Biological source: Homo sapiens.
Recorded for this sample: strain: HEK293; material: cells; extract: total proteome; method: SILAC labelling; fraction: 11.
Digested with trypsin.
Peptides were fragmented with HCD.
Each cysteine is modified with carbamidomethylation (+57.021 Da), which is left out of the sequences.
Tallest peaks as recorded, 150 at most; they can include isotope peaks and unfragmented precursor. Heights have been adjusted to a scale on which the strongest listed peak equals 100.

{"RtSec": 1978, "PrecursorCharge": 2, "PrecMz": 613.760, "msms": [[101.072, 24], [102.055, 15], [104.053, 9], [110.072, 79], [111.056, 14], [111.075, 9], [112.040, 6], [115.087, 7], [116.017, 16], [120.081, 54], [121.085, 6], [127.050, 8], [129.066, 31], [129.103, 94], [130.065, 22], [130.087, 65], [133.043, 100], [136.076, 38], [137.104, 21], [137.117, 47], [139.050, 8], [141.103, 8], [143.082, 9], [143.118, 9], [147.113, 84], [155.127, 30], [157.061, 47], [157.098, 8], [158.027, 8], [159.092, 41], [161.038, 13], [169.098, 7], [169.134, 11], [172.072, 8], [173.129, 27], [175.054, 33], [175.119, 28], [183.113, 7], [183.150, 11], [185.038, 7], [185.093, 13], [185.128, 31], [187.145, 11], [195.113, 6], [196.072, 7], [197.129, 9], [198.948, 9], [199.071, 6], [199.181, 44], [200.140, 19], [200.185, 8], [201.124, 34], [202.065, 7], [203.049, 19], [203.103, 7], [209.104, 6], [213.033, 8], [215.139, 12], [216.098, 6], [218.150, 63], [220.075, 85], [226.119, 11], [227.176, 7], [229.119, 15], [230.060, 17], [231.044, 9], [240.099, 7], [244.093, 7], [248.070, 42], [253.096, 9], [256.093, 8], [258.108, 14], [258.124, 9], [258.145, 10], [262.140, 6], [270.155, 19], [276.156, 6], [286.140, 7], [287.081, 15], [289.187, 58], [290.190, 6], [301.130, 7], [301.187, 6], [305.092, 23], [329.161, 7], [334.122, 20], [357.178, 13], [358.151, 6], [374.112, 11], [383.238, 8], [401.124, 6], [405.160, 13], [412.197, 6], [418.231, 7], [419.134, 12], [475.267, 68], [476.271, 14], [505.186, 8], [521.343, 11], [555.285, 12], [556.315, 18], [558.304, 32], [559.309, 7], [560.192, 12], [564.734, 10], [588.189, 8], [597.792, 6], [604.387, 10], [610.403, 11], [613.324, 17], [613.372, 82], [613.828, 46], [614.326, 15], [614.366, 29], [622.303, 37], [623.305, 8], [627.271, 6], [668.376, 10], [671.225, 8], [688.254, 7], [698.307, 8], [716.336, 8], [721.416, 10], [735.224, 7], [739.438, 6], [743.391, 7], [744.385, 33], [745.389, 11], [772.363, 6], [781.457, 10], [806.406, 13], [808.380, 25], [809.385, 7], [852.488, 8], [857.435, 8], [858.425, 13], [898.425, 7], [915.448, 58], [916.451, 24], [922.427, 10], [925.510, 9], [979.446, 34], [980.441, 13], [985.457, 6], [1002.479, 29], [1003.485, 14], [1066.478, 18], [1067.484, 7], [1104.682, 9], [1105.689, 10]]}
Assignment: CSGNWM(ox)WAAK
Est. probability: 0.99
Chemical formula: C53H75N15O15S2
Calculated monoisotopic mass: 1225.5008 Da
Share of listed intensity explained: 46%
Organism: Homo sapiens
Observed mass: 1225.505 Da
Stretches of unproven order: none
Peak identities:
104.053,imm M
129.103,y1-H2O
130.087,y1-NH3
133.043,a1
147.113,y1
159.092,imm W
200.140,y2-H2O
201.124,y2-NH3
218.150,y2
220.075,a2
230.060,b2-H2O
248.070,b2
287.081,b3-H2O
289.187,y3
290.190,y3 isotope
305.092,b3
329.161,internal WAA
358.151,internal GNW
401.124,b4-H2O
405.160,internal M(ox)WA
419.134,b4
475.267,y4
476.271,y4 isotope
505.186,internal GNWM(ox)
558.304,y5-CH4SO
559.309,y5-CH4SO isotope
588.189,b5-NH3
622.303,y5
623.305,y5 isotope
688.254,b6-CH4SO
735.224,b6-NH3
744.385,y6-CH4SO
745.389,y6-CH4SO isotope
808.380,y6
809.385,y6 isotope
858.425,y7-CH4SO
915.448,y8-CH4SO
916.451,y8-CH4SO isotope
922.427,y7
979.446,y8
980.441,y8 isotope
1002.479,y9-CH4SO
1003.485,y9-CH4SO isotope
1066.478,y9
1067.484,y9 isotope